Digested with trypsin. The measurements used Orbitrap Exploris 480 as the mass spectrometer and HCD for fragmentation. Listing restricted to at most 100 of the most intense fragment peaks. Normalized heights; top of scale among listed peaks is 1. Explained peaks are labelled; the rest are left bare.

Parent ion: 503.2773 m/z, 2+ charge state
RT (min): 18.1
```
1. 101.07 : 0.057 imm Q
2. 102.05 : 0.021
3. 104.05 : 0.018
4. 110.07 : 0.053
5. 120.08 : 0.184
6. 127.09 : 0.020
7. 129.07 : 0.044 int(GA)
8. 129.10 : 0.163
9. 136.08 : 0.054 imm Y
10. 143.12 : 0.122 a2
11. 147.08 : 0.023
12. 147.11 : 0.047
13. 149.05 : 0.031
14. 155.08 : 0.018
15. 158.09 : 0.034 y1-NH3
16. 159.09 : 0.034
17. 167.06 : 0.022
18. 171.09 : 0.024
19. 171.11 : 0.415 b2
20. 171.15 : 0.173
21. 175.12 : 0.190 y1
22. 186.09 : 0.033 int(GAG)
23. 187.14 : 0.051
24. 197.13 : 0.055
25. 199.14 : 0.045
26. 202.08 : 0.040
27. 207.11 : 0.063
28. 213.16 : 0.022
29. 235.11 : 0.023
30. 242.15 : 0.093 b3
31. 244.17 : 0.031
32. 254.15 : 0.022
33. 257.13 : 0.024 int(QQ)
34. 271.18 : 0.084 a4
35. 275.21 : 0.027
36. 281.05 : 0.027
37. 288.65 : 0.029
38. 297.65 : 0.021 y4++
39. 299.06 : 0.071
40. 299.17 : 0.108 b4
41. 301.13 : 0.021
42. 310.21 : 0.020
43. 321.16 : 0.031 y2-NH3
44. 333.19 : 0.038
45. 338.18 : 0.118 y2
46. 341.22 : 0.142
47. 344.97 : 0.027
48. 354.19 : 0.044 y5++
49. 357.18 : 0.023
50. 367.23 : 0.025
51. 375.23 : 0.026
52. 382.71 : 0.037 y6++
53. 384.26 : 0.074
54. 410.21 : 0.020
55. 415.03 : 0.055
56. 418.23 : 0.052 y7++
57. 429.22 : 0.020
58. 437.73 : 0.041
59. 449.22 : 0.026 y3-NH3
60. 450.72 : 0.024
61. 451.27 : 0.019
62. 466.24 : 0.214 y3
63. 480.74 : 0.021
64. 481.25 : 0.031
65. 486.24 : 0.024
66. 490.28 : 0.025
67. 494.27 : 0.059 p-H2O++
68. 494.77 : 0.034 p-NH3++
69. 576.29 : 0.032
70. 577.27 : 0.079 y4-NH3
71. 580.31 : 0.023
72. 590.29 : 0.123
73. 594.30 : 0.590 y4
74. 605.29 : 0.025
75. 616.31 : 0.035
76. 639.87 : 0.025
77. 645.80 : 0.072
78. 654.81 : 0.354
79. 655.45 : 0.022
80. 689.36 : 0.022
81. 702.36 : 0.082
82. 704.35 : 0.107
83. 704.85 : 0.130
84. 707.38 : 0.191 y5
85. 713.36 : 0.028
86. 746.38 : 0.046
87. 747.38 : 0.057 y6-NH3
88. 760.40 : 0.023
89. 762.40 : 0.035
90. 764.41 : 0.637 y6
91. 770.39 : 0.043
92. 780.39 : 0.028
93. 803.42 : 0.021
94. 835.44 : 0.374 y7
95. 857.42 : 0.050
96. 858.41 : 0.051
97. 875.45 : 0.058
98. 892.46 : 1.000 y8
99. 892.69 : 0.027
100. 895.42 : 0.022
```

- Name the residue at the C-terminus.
  Arginine, symbol R.

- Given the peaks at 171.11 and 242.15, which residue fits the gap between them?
  A gap of 71.04 fits alanine (A), residue mass 71.04.

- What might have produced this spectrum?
  LGAGLQQYR
Confidence in the match: 0.99
Could also be: none found